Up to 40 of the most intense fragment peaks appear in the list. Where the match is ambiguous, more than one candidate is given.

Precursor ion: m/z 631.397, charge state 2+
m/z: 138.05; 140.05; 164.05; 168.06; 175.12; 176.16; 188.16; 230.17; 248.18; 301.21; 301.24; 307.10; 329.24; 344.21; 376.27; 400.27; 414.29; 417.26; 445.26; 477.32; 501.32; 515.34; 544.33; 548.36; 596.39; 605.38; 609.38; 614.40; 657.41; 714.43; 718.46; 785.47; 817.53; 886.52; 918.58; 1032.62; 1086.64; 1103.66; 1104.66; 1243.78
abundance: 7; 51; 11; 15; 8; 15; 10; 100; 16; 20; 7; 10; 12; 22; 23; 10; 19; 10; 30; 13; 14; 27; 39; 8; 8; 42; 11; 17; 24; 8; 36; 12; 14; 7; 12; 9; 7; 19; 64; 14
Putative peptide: (+229.16)-NTVIGATK(+229.16)
How sure: 99%
Mods: a TMT 6/10/11-plex tag on the N-terminus and a TMT 6/10/11-plex tag on K8
Chemical formula: C50[13C]8H102N12[15N]2O16
Intensity explained: 50%
Bond coverage: 7 of 7
From protein: Thioredoxin domain-containing protein (NEMVEDRAFT_v1g199788, A7RNN7)
Organism: Nematostella vectensis
Order not shown by the fragments: none
Peak labels: y1 at 376.27; y2 at 477.32; y3 at 548.36; y4 at 605.38; y5 at 718.46; y6 at 817.53; y7 at 918.58; b1 at 344.21; b2 at 445.26; b3 at 544.33; b4 at 657.41; b5 at 714.43; b6 at 785.47; b7 at 886.52; a2 at 417.26; intact tag at 230.17

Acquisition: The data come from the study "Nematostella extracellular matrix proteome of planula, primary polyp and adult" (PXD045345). The biological source of the sample is Nematostella vectensis. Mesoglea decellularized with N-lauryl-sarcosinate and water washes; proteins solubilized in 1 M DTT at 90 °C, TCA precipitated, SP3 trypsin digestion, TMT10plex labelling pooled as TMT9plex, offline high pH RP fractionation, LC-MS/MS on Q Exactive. The sample: material: decellularized mesoglea (extracellular matrix). The proteins were cleaved with trypsin. The mass spectrometer was Q Exactive.